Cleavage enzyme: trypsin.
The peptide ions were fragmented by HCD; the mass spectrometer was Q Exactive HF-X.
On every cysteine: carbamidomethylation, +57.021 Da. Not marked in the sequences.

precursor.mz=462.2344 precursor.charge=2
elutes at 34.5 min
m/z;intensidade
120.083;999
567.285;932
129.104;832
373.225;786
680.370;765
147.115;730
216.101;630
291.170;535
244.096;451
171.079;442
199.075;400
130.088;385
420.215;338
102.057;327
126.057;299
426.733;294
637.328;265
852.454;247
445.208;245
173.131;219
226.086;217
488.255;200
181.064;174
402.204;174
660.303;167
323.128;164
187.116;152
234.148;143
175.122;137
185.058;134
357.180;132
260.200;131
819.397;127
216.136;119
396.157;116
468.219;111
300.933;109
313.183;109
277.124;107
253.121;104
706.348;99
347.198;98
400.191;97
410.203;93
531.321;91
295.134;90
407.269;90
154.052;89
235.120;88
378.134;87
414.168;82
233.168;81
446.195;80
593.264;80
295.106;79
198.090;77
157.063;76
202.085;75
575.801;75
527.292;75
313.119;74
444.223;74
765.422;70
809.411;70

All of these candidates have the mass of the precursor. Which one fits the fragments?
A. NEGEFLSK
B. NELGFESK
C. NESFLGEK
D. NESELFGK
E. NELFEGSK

NELFEGSK (E). How many b and y ions does each candidate match? 5 for A, 7 for B, 4 for C, 4 for D and 9 for E.

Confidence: confident
Peak identities: immonium E 102.057, immonium F 120.083, y1-H2O 129.104, y1-NH3 130.088, y1 147.115, a2 216.101, y2-H2O 216.136, b2-H2O 226.086, y2 234.148, b2 244.096, internal-FE 277.124, y3 291.170, b3 357.180, y4-H2O 402.204, y4 420.215, y5 567.285, y6 680.370, y7 809.411